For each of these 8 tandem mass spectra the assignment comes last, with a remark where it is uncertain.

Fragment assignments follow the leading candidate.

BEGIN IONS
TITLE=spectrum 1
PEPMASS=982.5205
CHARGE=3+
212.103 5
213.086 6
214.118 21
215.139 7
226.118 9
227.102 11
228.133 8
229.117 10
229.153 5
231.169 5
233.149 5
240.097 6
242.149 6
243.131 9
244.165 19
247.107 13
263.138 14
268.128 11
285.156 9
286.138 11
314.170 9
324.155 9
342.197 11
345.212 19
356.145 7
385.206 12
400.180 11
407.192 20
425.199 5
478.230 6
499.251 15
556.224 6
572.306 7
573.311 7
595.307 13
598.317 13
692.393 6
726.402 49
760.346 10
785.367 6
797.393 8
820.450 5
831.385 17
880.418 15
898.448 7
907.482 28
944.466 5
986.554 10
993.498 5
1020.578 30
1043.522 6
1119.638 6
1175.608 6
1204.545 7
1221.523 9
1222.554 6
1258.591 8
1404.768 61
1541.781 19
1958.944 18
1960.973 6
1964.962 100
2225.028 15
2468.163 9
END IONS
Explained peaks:
y2: 244.165
y3: 345.212
y6: 692.393
y7: 820.450
y8: 907.482
y9: 1020.578
y10: 1119.638
y13: 1404.768
b2: 214.118
b3: 285.156
b4: 400.180
b5: 499.251
b6: 598.317
b9: 986.554
b14: 1541.781
b3-NH3: 268.128
internal VAD: 286.138
internal DVV: 314.170
internal PEE: 356.145
internal VADV: 385.206
internal PEEEA: 556.224
Top candidate: NVADVVIKFPEEEAPSTVLSQSLFTPK
Certainty: confident
Theoretical neutral mass: 2944.5434 Da

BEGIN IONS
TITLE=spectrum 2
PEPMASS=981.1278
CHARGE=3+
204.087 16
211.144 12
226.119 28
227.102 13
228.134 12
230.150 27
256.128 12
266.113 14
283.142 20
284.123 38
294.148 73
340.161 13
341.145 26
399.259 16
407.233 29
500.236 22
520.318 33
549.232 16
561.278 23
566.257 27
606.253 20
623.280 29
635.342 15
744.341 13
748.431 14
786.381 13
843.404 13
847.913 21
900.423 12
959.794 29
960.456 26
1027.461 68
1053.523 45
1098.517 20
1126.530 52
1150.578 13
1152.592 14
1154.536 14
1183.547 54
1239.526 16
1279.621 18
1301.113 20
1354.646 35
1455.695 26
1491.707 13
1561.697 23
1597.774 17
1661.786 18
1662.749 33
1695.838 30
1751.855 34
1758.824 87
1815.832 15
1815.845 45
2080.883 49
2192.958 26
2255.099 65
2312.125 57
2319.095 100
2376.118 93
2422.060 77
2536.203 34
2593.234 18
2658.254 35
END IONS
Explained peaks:
y2: 294.148
y3: 407.233
y4: 520.318
y5: 635.342
y6: 748.431
y9: 1150.578
y10: 1279.621
y12: 1491.707
y14: 1661.786
y15: 1758.824
y16: 1815.845
y21: 2319.095
y22: 2376.118
y24^2: 1301.113
y25: 2658.254
b3: 284.123
b4: 341.145
b6: 566.257
b7: 623.280
b11: 1027.461
b12: 1126.530
b13: 1183.547
b18: 1662.749
b21: 2080.883
b24: 2422.060
y2-CH4SO: 230.150
y14-CH4SO: 1597.774
y16-CH4SO: 1751.855
y21-CH4SO: 2255.099
y22-CH4SO: 2312.125
b3-H2O: 266.113
b6-NH3: 549.232
b7-NH3: 606.253
a3: 256.128
p-CH4SO^3: 959.794
internal PQ: 226.119
internal PE: 227.102
internal GPQ: 283.142
internal GPQG: 340.161
internal PP[+15.9949]GHVG: 561.278
Top candidate: GPEGPQGPP[+15.9949]GHVGPP[+15.9949]GPDEC[+57.0215]EILDIIM[+15.9949]K
Certainty: leaning

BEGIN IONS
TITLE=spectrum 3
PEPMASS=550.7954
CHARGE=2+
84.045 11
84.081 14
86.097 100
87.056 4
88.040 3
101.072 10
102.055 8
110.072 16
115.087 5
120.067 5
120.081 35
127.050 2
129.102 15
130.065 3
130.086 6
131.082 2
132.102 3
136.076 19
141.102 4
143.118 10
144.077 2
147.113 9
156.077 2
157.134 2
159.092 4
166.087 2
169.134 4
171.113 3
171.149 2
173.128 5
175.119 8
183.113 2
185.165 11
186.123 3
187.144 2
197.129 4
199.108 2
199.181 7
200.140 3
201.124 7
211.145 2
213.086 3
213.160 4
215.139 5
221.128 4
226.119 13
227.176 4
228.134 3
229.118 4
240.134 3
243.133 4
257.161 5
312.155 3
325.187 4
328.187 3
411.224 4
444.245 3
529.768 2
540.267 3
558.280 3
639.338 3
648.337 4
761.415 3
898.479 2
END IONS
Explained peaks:
y1: 120.067
y4: 444.245
b5: 558.280
y2-H2O: 201.124
b2-H2O: 213.086
b3-H2O: 312.155
b4-H2O: 411.224
b5-H2O: 540.267
b6-H2O: 639.338
a1: 102.055
imm. E-H2O: 84.045
imm. Q: 101.072
Top candidate: ETVVEVPQVT
Certainty: leaning

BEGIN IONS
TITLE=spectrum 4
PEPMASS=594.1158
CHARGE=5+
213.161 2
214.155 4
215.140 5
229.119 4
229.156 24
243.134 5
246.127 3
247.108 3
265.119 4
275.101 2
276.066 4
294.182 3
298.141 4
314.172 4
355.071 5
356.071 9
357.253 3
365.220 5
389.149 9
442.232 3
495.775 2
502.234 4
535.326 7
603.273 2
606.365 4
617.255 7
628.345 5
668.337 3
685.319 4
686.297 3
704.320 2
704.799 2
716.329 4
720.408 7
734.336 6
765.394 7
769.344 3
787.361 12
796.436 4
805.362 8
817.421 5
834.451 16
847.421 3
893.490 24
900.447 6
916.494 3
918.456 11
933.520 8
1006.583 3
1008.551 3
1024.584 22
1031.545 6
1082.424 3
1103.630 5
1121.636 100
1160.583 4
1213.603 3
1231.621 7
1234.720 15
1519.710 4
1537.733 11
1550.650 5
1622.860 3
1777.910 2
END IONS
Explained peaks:
y2: 229.156
y3: 357.253
y9: 1024.584
y10: 1121.636
y11: 1234.720
y14: 1622.860
b7: 603.273
b8: 704.320
b10: 918.456
b11: 1031.545
b12: 1160.583
b13: 1231.621
y10-H2O: 1103.630
b6-NH3^2: 265.119
b9-H2O: 787.361
b10-H2O: 900.447
b13-H2O: 1213.603
internal TL: 215.140
internal LD: 229.119
internal LE: 243.134
internal DC[+57.0215]: 276.066
internal LEA: 314.172
internal LDC[+57.0215]: 389.149
internal PTDK: 442.232
internal LDC[+57.0215]I: 502.234
internal PTRPTD: 668.337
Top candidate: KDGSASGTTLLEALDC[+57.0215]ILPPTRPTDKPL
Certainty: fairly confident
Theoretical neutral mass: 2965.5430 Da

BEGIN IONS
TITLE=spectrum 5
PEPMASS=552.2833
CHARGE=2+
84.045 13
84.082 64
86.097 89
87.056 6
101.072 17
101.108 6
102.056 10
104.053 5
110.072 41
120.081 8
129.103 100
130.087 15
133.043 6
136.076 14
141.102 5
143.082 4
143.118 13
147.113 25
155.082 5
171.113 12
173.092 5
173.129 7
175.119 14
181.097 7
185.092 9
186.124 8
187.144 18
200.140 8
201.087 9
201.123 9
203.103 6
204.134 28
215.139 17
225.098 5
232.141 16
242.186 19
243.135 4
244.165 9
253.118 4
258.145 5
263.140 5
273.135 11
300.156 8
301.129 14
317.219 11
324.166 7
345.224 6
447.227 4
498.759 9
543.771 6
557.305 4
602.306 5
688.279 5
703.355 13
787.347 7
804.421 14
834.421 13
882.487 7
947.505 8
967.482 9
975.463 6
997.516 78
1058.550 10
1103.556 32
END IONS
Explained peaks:
y1: 147.113
y2: 204.134
y3: 317.219
y9: 975.463
b6: 688.279
b7: 787.347
y1-H2O: 129.103
y1-NH3: 130.087
y2-H2O: 186.124
a1: 101.108
p-NH3^2: 543.771
p: 1103.556
imm. K-NH3: 84.082
imm. L/I: 86.097
Top candidate: KDDDDVVIGK
Certainty: fairly confident
Theoretical neutral mass: 1102.5506 Da

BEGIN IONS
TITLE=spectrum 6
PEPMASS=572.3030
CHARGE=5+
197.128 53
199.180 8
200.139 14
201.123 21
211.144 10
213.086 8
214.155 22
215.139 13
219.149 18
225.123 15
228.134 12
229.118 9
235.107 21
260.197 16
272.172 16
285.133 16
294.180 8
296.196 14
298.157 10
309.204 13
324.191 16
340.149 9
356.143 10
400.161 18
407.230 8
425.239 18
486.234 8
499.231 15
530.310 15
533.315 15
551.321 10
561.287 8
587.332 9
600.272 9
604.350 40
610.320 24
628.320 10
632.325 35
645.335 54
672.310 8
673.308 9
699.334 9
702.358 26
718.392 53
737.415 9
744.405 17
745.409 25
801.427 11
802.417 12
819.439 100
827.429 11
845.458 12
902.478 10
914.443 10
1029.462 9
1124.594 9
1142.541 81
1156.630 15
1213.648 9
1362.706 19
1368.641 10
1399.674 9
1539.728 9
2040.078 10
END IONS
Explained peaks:
y4: 530.310
y5: 645.335
y6: 744.405
y7: 845.458
y10: 1156.630
y18: 2040.078
b2-NH3: 225.123
b3-NH3: 340.149
b4-H2O: 486.234
b5-H2O: 672.310
b12-H2O: 1399.674
a2: 214.155
Top candidate: QIDFWKPDSATQVK[+57.0215]PLTTVDFHVK
Certainty: doubtful
Close rivals: QIDFWKPD[+57.0215]SATQVKPLTTVDFHVK [doubtful]

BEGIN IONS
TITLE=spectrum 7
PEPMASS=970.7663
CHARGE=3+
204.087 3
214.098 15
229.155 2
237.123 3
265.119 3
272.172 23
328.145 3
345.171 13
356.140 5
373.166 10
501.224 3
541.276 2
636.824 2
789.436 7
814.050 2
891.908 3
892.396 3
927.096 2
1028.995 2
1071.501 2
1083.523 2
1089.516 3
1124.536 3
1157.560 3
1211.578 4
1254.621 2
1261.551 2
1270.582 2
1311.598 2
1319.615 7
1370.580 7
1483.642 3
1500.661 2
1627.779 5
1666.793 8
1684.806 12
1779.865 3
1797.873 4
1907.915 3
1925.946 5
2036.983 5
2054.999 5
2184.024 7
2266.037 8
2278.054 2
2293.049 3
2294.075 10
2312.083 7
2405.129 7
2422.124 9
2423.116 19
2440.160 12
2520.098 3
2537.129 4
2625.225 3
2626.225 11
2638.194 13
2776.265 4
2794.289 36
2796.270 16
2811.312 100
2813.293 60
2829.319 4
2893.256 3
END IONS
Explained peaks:
y6: 789.436
y14^2: 891.908
b2: 373.166
b3: 501.224
y10-H3PO4^2: 636.824
y13-H3PO4: 1627.779
y14-H3PO4: 1684.806
y15-H3PO4: 1797.873
y16-H3PO4: 1925.946
y17-H3PO4: 2054.999
y18-H3PO4: 2184.024
y19-H3PO4: 2312.083
y20-H3PO4: 2440.160
y20-H2O: 2520.098
y21-H3PO4: 2626.225
b21-H3PO4: 2638.194
b21-H3PO4^2: 1319.615
a2: 345.171
Top candidate: WWQQEEQLGPEES[+79.9663]REEVRFPDR
Certainty: fairly confident
Theoretical neutral mass: 2909.2770 Da

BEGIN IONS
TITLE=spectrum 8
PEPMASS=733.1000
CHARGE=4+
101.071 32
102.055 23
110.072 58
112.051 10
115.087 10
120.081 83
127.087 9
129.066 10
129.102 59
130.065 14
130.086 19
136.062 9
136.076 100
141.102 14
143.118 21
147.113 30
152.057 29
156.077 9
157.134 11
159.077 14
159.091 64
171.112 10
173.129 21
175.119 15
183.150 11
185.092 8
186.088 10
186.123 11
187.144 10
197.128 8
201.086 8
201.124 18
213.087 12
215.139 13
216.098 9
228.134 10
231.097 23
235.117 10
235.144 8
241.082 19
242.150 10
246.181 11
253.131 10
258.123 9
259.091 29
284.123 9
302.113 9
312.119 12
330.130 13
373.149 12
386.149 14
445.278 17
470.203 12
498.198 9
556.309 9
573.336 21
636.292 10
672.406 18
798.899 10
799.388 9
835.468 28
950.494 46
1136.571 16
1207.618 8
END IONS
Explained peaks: no assignments
Top candidate: unknown

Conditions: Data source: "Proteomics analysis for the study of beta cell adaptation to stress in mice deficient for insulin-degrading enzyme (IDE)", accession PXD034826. Source organism: Mus musculus. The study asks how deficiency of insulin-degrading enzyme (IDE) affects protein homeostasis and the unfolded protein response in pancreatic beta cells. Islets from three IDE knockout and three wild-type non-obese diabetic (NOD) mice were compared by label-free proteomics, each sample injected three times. Protease used: trypsin. Data were collected on timsTOF. Charge deconvolution was applied to those fragments whose charge was readable.